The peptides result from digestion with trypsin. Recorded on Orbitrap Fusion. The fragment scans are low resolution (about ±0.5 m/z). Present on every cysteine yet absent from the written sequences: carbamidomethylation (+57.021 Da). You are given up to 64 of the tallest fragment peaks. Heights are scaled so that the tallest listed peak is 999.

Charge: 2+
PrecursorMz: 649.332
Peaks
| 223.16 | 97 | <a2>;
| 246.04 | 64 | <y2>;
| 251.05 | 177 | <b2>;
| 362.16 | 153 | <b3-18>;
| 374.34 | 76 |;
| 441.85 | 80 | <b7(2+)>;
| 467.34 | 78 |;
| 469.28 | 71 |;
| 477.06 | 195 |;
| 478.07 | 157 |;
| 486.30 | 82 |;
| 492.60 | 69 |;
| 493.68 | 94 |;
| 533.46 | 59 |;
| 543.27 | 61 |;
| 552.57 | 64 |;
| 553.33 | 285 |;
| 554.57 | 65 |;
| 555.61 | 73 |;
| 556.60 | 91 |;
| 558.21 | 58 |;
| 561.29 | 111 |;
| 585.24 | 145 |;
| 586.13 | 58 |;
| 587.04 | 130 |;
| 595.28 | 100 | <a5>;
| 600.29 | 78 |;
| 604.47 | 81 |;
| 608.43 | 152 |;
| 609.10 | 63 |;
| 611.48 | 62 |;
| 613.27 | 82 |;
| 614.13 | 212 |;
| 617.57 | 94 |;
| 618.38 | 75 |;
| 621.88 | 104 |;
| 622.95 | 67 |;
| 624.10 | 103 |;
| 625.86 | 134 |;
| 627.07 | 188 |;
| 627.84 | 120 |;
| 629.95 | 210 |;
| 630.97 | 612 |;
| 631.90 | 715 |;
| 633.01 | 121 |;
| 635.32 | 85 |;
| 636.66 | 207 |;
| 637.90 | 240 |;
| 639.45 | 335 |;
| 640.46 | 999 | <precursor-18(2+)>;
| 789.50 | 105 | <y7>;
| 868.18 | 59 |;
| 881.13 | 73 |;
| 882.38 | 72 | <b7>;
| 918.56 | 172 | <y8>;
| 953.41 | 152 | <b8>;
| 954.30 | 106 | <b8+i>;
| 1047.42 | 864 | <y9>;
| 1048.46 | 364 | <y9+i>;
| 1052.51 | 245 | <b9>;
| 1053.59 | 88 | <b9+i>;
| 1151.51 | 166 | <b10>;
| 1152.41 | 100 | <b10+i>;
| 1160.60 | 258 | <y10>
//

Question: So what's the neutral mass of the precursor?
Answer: Using (m/z − 1.00728) × 2, the mass is 1296.649 Da.

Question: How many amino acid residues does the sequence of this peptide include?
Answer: A total of 11 residues.

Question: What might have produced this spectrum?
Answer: HLEENMQAVVK (firm, 99%)

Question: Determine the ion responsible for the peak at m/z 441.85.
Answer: Peak at m/z 441.85, assigned b7(2+): the first 7 residues (HLEENMQ), charge 2+.

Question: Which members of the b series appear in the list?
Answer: b2, b7, b8, b9 and b10.